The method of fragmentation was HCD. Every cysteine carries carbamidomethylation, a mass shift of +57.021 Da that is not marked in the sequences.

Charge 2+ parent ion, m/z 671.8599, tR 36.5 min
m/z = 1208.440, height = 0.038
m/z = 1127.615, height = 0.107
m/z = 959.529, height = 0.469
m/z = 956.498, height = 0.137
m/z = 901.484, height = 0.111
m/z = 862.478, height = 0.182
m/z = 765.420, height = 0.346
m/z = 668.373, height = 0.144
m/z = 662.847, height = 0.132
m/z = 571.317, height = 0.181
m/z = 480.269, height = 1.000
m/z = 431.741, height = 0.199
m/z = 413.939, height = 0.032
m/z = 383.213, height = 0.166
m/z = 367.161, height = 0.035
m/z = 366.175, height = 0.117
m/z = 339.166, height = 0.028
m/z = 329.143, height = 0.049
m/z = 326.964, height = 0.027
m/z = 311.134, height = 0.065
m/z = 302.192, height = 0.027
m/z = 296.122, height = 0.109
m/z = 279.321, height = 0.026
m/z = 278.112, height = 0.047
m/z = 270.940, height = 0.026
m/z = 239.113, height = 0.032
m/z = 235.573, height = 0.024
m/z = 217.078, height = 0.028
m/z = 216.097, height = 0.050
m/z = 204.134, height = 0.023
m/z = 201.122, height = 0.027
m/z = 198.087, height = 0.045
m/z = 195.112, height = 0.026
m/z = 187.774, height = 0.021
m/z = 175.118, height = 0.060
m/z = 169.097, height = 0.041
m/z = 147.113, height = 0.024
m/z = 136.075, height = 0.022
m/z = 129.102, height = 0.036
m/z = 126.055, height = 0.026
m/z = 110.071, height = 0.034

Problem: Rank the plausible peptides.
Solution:
#1 QSPAPPPPPALDR, probability 99%

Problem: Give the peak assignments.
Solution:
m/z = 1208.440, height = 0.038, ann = ?
m/z = 1127.615, height = 0.107, ann = y11+
m/z = 959.529, height = 0.469, ann = y9+
m/z = 956.498, height = 0.137, ann = ?
m/z = 901.484, height = 0.111, ann = ?
m/z = 862.478, height = 0.182, ann = y8+
m/z = 765.420, height = 0.346, ann = y7+
m/z = 668.373, height = 0.144, ann = y6+
m/z = 662.847, height = 0.132, ann = p-H2O++
m/z = 571.317, height = 0.181, ann = y5+
m/z = 480.269, height = 1.000, ann = y9++
m/z = 431.741, height = 0.199, ann = y8++
m/z = 413.939, height = 0.032, ann = ?
m/z = 383.213, height = 0.166, ann = y7++
m/z = 367.161, height = 0.035, ann = b4-NH3+
m/z = 366.175, height = 0.117, ann = b4-H2O+
m/z = 339.166, height = 0.028, ann = ?
m/z = 329.143, height = 0.049, ann = ?
m/z = 326.964, height = 0.027, ann = ?
m/z = 311.134, height = 0.065, ann = ?
m/z = 302.192, height = 0.027, ann = ?
m/z = 296.122, height = 0.109, ann = b3-NH3+
m/z = 279.321, height = 0.026, ann = ?
m/z = 278.112, height = 0.047, ann = ?
m/z = 270.940, height = 0.026, ann = ?
m/z = 239.113, height = 0.032, ann = ?
m/z = 235.573, height = 0.024, ann = ?
m/z = 217.078, height = 0.028, ann = ?
m/z = 216.097, height = 0.050, ann = b2+
m/z = 204.134, height = 0.023, ann = ?
m/z = 201.122, height = 0.027, ann = ?
m/z = 198.087, height = 0.045, ann = b2-H2O+
m/z = 195.112, height = 0.026, ann = internal-PP
m/z = 187.774, height = 0.021, ann = ?
m/z = 175.118, height = 0.060, ann = y1+
m/z = 169.097, height = 0.041, ann = internal-PA
m/z = 147.113, height = 0.024, ann = ?
m/z = 136.075, height = 0.022, ann = ?
m/z = 129.102, height = 0.036, ann = ?
m/z = 126.055, height = 0.026, ann = ?
m/z = 110.071, height = 0.034, ann = ?

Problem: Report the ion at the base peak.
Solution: m/z 480.269 is identified as y9++, representing the last 9 residues (PPPPPALDR), charge 2+.

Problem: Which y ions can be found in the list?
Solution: y1, y5, y6, y7, y8, y9 and y11.

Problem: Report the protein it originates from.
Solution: Zinc finger protein 414 (ZNF414, Q96IQ9), residues 203 to 215.

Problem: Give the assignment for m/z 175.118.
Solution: m/z 175.118 is identified as y1+, representing the last residue (R), charge 1+.